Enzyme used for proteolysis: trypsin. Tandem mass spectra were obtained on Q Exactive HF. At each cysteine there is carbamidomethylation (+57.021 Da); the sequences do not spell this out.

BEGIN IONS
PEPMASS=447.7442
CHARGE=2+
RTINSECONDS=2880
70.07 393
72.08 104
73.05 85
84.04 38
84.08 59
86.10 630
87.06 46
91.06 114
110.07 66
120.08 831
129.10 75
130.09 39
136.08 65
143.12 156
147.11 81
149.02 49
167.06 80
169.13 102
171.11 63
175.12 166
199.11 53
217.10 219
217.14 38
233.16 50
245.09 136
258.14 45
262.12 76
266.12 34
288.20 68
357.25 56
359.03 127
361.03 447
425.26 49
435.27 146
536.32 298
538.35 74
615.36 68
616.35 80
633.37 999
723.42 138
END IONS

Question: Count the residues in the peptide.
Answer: Residue count: 7.

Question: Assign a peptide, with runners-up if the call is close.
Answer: FNPTFLR, 0.99

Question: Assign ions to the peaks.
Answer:
70.07: P immonium
86.10: L/I immonium
87.06: N immonium
120.08: F immonium
171.11: internal PT-CO
175.12: y1
199.11: internal PT
245.09: b2-NH3
262.12: b2
288.20: y2
435.27: y3
536.32: y4
615.36: y5-H2O
616.35: y5-NH3
633.37: y5

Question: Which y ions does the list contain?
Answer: y1, y2, y3, y4 and y5.

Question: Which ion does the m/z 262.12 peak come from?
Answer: The annotation at m/z 262.12 is b2, which stands for the first 2 residues (FN), charge 1+.

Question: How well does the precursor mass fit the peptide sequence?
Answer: The mass error is -2.3 ppm, as the calculated m/z is 447.7452.

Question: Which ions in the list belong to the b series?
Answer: b2.